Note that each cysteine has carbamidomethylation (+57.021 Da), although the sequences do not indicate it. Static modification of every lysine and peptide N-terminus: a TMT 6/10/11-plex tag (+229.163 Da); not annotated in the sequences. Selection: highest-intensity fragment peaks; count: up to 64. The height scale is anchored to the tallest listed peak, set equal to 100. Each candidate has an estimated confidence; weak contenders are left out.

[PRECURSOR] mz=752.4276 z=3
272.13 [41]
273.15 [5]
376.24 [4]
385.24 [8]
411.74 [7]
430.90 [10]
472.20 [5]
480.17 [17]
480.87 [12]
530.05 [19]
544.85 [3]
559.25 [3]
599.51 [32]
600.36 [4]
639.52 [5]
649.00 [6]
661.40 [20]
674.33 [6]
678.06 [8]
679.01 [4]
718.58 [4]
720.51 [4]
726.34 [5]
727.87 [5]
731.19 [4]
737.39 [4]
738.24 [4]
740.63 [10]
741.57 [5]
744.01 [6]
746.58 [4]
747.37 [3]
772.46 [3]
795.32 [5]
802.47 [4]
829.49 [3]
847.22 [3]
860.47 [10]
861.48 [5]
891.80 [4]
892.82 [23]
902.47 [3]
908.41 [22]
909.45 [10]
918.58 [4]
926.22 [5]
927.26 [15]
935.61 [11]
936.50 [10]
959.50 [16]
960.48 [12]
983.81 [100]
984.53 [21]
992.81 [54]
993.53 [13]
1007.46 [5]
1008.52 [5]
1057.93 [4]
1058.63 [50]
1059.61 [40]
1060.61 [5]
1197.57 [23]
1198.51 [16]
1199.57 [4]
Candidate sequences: {"SYPGLLVVPQAVQDSSLPR": "secure, 99%"}
Modifications: only the fixed ones | Elemental formula: C99[13C]4H168N25[15N]O30 | Calculated mass: 2254.2524 Da | Intensity explained: 64% | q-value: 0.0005 | Source protein: Myotubularin-related protein 13 (SBF2, Q86WG5) | Residues: 1152-1170 | Protein's organism: Homo sapiens
Peak identities: y2 (272.13); y3 (385.24); y4 (472.20); y6 (674.33); y11 (1197.57); y11++ (599.51); y12++ (649.00); b2 (480.17); b6 (860.47); b6++ (430.90); b7 (959.50); b8 (1058.63); b8++ (530.05); b11++ (678.06); b15++ (892.82); b17++ (992.81); b17-H2O++ (983.81); b6 isotope (861.48); b7 isotope (960.48); b8 isotope (1059.61); y11 isotope (1198.51)

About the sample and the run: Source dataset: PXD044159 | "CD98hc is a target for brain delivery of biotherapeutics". The sample analysed here came from Homo sapiens. Digestion protease: trypsin. Acquisition: CID on Orbitrap Fusion. Fragment m/z values are accurate only to about 0.5.